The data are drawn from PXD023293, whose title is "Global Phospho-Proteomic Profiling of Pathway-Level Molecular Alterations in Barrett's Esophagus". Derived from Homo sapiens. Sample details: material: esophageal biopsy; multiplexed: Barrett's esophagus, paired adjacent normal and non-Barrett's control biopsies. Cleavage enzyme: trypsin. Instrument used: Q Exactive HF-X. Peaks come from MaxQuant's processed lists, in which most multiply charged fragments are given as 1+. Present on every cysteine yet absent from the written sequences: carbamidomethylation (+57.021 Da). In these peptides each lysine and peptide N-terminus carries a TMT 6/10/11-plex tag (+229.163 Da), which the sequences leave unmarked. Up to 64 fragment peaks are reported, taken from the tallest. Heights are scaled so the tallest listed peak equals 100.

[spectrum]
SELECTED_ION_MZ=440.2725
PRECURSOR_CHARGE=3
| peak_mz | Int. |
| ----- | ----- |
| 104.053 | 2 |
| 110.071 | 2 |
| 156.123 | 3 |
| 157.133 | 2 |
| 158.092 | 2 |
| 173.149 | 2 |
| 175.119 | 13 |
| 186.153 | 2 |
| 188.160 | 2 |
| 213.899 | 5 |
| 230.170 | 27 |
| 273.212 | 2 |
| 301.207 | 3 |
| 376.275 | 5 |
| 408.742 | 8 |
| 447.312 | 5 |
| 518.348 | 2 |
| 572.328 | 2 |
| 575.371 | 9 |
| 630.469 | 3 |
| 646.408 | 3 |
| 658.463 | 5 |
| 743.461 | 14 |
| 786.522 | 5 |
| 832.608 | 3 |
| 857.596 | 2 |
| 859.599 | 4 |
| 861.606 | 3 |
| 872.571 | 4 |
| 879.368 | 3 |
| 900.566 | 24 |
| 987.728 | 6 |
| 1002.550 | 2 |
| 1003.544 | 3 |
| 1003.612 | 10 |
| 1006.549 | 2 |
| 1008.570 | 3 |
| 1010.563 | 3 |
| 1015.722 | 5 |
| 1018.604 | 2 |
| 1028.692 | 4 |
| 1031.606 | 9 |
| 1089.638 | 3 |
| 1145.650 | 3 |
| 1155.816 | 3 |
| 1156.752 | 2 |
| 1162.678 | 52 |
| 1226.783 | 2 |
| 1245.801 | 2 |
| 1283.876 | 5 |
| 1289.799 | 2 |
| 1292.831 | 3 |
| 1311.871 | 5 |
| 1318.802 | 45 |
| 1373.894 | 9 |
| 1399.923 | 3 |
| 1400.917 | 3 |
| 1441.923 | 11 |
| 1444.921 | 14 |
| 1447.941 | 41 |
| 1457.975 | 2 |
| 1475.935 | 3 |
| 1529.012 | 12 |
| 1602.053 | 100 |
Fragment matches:
1318.80  precursor
230.17  tag ion
900.57  b4
175.12  y1
1003.61  a5
1031.61  b5
786.52  b3
658.46  b2
872.57  a4
630.47  a2
301.21  b1
158.09  y1-NH3
1018.60  y6
104.05  M immonium
273.21  a1
Top hit: AKQNMIR [0.90]
PTMs: only the fixed ones | Formula: C51[13C]8H105N15[15N]2O14S | Calculated monoisotopic mass: 1317.7957 Da | Precursor mass error: +0.0 ppm | Bonds covered: 6 of 6 | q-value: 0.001 | Protein: Large ribosomal subunit protein mL63 (MRPL57, Q9BQC6) | Species: Homo sapiens | Measured neutral mass: 1317.796 Da | Order taken from the database: none